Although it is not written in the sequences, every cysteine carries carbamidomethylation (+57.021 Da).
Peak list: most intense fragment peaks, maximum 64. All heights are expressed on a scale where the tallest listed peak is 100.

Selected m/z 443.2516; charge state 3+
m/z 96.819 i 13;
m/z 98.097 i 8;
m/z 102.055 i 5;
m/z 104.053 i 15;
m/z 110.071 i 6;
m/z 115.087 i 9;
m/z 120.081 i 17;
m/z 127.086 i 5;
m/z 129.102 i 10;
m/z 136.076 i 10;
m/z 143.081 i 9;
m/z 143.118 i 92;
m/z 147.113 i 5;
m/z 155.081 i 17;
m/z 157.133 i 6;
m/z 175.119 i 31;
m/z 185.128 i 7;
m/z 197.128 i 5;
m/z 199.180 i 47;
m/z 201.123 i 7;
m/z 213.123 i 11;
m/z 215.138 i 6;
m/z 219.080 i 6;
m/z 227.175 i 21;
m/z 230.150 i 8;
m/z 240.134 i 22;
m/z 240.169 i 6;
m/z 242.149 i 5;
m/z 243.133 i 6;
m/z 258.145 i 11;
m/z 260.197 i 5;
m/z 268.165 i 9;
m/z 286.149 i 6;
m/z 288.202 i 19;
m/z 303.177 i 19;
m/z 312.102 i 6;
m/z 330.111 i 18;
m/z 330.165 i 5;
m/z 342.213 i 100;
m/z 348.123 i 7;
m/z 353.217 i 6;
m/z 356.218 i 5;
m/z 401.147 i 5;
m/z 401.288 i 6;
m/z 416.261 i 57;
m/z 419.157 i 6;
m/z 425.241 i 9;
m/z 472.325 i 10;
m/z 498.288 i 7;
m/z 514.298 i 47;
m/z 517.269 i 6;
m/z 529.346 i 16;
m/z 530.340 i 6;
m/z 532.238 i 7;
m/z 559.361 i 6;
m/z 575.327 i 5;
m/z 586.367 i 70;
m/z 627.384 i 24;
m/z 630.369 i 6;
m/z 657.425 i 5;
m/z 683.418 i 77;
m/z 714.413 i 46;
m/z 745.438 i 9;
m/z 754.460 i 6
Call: LIESMAPGIIQR, 0.99
Modified residues: none | Elemental formula: C58H102N16O17S | Calculated monoisotopic mass: 1326.7330 Da | Error: +0.0 ppm | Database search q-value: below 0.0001
Labelled peaks:
mz,ion
102.055,imm. E
104.053,imm. M
127.086,int. PG-CO
155.081,int. PG
175.119,y1
199.180,a2
215.138,int. IE-CO
219.080,int. SM
227.175,b2
242.149,int. IQ
243.133,int. IE
268.165,int. PGI
286.149,y2-NH3
303.177,y2
330.111,int. ESM-H2O
330.165,int. IES
342.213,y6++
348.123,int. ESM
356.218,b3
416.261,y3
419.157,int. ESMA
425.241,b4-H2O
529.346,y4
586.367,y5
683.418,y6
754.460,y7

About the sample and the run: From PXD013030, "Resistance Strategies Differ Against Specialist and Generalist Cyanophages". Sample conditions: organism: Synechococcus; treatment: cyanophage infection. Digestion: trypsin. Fragmentation was carried out by HCD, with Q Exactive as the instrument.